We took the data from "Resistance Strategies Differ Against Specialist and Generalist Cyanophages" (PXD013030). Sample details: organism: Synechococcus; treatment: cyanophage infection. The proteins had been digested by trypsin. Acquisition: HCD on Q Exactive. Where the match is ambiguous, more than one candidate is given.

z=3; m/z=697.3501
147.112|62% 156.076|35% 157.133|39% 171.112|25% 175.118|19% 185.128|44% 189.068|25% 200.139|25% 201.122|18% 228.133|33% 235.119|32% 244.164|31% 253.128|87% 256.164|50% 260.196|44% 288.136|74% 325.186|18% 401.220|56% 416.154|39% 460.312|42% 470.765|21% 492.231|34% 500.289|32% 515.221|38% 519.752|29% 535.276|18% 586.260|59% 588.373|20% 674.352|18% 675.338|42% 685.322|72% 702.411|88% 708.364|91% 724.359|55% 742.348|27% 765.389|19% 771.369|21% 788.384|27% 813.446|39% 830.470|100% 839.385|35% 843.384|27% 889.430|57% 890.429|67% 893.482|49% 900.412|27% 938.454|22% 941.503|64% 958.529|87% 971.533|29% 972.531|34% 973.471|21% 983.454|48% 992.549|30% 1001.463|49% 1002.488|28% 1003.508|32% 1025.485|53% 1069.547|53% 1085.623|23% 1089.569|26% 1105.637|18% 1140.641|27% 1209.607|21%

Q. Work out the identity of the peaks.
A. y1 at 147.112 | y2 at 260.196 | y4 at 460.312 | y5 at 588.373 | y6 at 702.411 | y7 at 830.470 | y8 at 958.529 | y9 at 1089.569 | b3 at 416.154 | b4 at 515.221 | b5 at 586.260 | b6 at 685.322 | b7 at 742.348 | b9 at 900.412 | b10 at 1001.463 | y7-NH3 at 813.446 | y8-NH3 at 941.503 | y8-H2O(2+) at 470.765 | b10-H2O at 983.454 | b10-H2O(2+) at 492.231 | a10 at 973.471 | internal AVG at 228.133

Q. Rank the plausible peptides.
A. YDHVAVGTGTMQQNQSLIK
Estimated probability: 99%
Lower-ranked matches: none

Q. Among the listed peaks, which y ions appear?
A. y1, y2, y4, y5, y6, y7, y8 and y9.

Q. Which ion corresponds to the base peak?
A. m/z 830.470 corresponds to y7, i.e. the last 7 residues (QNQSLIK), charge 1+.

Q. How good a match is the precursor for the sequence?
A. With a calculated m/z of 697.3494, the error comes to +1.1 ppm.